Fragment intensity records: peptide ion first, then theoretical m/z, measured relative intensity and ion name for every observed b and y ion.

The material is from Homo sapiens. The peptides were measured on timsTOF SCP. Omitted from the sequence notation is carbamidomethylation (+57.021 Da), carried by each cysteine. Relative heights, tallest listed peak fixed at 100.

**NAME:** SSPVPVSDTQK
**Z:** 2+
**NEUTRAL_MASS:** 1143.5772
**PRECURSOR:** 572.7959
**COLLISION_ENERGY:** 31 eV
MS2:
[774.399, 100] y7 | [376.219, 10] y3 | [578.278, 9] y5 | [272.124, 9] b3 |
[491.246, 8] y4 | [677.346, 8] y6 | [371.193, 7] b4 | [873.468, 6] y8 |
[970.520, 6] y9 | [870.420, 5] b9 | [468.245, 2] b5

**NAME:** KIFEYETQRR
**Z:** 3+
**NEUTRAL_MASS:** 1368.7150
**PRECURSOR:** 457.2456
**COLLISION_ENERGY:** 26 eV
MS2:
[564.775, 100] y8++ | [621.317, 45] y9++ | [491.241, 28] y7++ | [426.720, 24] y6++ |
[280.667, 17] y4++ | [459.279, 10] y3 | [810.403, 9] b6 | [560.326, 9] y4 |
[852.432, 7] y6 | [681.361, 7] b5 | [689.369, 2] y5

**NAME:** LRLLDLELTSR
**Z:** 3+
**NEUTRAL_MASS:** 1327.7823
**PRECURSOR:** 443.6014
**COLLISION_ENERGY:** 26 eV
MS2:
[476.283, 100] y4 | [724.472, 92] b6 | [605.325, 72] y5 | [853.514, 71] b7 |
[270.192, 68] b2 | [496.361, 63] b4 | [363.199, 44] y3 | [611.388, 33] b5 |
[383.277, 24] b3

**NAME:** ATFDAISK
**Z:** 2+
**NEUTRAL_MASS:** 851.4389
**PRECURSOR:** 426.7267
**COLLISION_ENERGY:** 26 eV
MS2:
[680.361, 100] y6 | [533.293, 94] y5 | [234.145, 78] y2 | [418.266, 58] y4 |
[435.187, 42] b4 | [347.229, 34] y3 | [781.409, 27] y7

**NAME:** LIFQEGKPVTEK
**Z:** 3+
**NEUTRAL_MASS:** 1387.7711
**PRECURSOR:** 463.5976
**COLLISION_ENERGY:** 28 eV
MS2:
[581.809, 100] y10++ | [573.324, 87] y5 | [377.203, 52] y3 | [887.483, 48] y8 |
[508.275, 47] y9++ | [758.441, 43] y7 | [1015.542, 34] y9 | [701.419, 25] y6 |
[276.155, 20] y2

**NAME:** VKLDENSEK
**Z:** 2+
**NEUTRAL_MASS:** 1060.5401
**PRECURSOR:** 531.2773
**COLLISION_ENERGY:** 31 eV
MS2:
[834.384, 100] y7 | [341.255, 46] b3 | [228.171, 44] b2 | [721.300, 44] y6 |
[363.187, 41] y3 | [606.273, 38] y5 | [477.230, 32] y4 | [585.324, 28] b5 |
[456.282, 19] b4 | [962.479, 14] y8